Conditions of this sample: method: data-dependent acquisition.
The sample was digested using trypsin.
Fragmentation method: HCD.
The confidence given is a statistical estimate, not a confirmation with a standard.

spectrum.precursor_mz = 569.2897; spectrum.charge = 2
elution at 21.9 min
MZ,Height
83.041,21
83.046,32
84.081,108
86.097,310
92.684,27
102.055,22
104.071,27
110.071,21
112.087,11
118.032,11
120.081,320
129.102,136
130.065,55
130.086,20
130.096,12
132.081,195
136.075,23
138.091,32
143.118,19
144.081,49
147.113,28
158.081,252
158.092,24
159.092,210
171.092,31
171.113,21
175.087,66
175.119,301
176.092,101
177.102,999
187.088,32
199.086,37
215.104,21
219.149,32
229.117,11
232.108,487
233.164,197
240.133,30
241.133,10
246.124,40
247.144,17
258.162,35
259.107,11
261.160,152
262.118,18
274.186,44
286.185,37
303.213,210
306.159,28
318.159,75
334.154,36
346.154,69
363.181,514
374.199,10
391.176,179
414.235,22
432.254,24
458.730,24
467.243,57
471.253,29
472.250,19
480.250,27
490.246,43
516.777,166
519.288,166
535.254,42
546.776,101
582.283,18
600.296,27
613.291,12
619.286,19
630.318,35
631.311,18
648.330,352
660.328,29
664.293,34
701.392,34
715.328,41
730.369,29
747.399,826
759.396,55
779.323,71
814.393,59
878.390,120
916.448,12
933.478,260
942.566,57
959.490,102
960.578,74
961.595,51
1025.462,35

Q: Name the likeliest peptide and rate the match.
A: [Carbamidomethyl]-FWVESEKR (85%)

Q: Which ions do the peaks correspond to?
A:
175.12  y_1
303.21  y_2
432.25  y_3
519.29  y_4
648.33  y_5
747.40  y_6
374.20  y_6 2+
933.48  y_7
467.24  y_7 2+
391.18  b_2
490.25  b_3
619.29  b_4
158.09  y_1-NH3
286.19  y_2-NH3
630.32  y_5-H2O
730.37  y_6-NH3
916.45  y_7-NH3
458.73  y_7-NH3 2+
177.10  a_1
363.18  a_2
229.12  int VE
84.08  imm K-NH3
102.06  imm E
112.09  imm R-NH3
120.08  imm F
159.09  imm W

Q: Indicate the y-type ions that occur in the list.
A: y1, y2, y3, y4, y5, y6 and y7.

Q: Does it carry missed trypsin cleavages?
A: After K7; 1 in total.

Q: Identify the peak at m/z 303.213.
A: m/z 303.213: y_2, the last 2 residues (KR), charge 1+.